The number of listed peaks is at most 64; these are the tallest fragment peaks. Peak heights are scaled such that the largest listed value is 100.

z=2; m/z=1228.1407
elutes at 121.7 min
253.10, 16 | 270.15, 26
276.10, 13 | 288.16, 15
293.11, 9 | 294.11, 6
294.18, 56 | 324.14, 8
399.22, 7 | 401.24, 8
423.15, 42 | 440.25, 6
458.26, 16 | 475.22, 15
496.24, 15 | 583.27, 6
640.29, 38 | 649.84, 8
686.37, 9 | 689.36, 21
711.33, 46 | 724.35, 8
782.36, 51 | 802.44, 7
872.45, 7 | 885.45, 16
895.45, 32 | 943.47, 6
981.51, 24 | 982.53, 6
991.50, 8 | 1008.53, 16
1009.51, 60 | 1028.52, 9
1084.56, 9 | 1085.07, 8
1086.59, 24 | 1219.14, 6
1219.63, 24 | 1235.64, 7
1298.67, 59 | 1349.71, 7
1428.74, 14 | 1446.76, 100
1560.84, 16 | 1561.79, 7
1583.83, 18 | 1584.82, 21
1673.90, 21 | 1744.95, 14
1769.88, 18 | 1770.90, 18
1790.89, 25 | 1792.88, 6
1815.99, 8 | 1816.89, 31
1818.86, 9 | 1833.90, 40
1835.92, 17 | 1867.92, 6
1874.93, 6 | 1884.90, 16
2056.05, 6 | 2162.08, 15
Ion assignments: 294.18 y2+; 496.24 y4+; 583.27 y5+; 640.29 y6+; 711.33 y7+; 782.36 y8+; 895.45 y9+; 1008.53 y10+; 1235.64 y12+; 1349.71 y13+; 1446.76 y14+; 1583.83 y15+; 1769.88 y16+; 885.45 y16++; 1884.90 y17+; 1084.56 y20++; 288.16 b3+; 401.24 b4+; 458.26 b5+; 686.37 b7+; 872.45 b8+; 1009.51 b9+; 1560.84 b14+; 1673.90 b15+; 1744.95 b16+; 1815.99 b17+; 2162.08 b21+; 1428.74 y14-H2O+; 1867.92 y17-NH3+; 270.15 b3-H2O+; 440.25 b5-H2O+; 991.50 b9-H2O+; 981.51 a9+; 1219.14 prec-H2O++; 1219.63 prec-NH3++; 324.14 internal WH; 399.22 internal LGID; 1584.82 y15+ isotope
ID: STVLGIDWHPNNLLLAAGSSDFK, probability 99%
Formula: C111H171N29O34
Calculated mass: 2454.2543 Da
Mass error: +5.1 ppm
Share of listed intensity explained: 65%
Source protein: Actin-related protein 2/3 complex subunit (NEMVEDRAFT_v1g236117, A7SZA7)
Measured neutral mass: 2454.267 Da

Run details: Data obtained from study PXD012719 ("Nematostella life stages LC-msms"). Organism(s): Nematostella vectensis. Protein digestion was performed with trypsin. Acquisition details: instrument Q Exactive, fragmentation HCD.